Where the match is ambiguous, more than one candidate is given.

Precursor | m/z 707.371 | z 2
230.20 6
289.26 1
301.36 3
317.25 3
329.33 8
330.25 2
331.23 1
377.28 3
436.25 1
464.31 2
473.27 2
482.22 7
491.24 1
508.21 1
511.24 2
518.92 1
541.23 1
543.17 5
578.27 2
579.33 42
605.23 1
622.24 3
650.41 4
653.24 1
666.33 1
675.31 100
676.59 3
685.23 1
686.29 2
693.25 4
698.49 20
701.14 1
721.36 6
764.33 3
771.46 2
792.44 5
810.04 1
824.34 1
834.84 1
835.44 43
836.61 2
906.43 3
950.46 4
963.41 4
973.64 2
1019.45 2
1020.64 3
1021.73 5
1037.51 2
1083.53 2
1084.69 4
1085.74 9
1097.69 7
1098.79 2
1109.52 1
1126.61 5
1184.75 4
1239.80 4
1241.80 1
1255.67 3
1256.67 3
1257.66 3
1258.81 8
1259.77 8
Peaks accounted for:
- 835.44: y8
- 950.46: y9
- 1097.69: y10
- 317.25: b1
- 579.33: b3
- 650.41: b4
- 721.36: b5
- 792.44: b6
- 906.43: b7
- 963.41: b8
- 1126.61: b9
- 1239.80: b10
- 698.49: precursor-H2O²⁺
- 836.61: y8 isotope
- 1098.79: y10 isotope
Best hit: (tmt)-SFDAAANGYIR 99%
Modifications: a TMT 6/10/11-plex tag on the N-terminus | Formula: C60[13C]4H97N16[15N]O19 | Calculated monoisotopic mass: 1412.7251 Da | Explained intensity: 40% | Backbone bonds with an ion: 10 of 10 | Measured neutral mass: 1412.727 Da

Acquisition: The sample was prepared from Paratrimastix pyriformis. The sample: material: cells; tmt channels: differential centrifugation subcellular fractions (LOPIT). The protein sample was treated with trypsin for digestion. The fragmentation method was CID, and the measurements were made on Orbitrap Fusion. The fragment scans are low resolution (about ±0.5 m/z).